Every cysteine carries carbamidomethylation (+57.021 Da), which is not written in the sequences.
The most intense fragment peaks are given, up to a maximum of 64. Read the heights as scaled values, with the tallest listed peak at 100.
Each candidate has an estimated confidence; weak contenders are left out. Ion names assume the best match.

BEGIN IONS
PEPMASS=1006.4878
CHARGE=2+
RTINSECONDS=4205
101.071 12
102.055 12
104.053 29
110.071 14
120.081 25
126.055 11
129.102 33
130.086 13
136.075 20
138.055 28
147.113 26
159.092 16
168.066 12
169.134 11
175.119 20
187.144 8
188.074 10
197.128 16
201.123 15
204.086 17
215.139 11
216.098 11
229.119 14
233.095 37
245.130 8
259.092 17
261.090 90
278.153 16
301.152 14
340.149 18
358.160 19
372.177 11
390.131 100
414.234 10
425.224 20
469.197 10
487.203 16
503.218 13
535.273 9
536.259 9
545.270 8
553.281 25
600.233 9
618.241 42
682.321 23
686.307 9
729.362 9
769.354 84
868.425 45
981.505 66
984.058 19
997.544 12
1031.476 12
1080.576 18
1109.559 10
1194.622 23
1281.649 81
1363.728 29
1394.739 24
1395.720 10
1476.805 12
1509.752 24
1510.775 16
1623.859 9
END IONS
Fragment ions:
147.113	y1
278.153	y2
425.224	y3
553.281	y4
682.321	y5
769.354	y6
868.425	y7
981.505	y8
1080.576	y9
1194.622	y10
1281.649	y11
1394.739	y12
1509.752	y13
261.090	b2
390.131	b3
503.218	b4
618.241	b5
1031.476	b9
129.102	y1-H2O
130.086	y1-NH3
535.273	y4-H2O
536.259	y4-NH3
600.233	b5-H2O
233.095	a2
201.123	internal IS
229.119	internal LD
259.092	internal EE
301.152	internal SNV
340.149	internal ELD-H2O
358.160	internal ELD
372.177	internal EEL
414.234	internal ISNV
487.203	internal EELD
101.071	Q immonium
102.055	E immonium
104.053	M immonium
120.081	F immonium
Putative peptide: MEELDISNVLVSEQFMK
ID confidence: very strong
Modified residues: none
Calculated mass: 2010.9642 Da
Explained intensity: 74%
Stretches of unproven order: M1-E2

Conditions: The sample was obtained from Homo sapiens. The peptides result from digestion with trypsin. MS/MS fragmentation: HCD.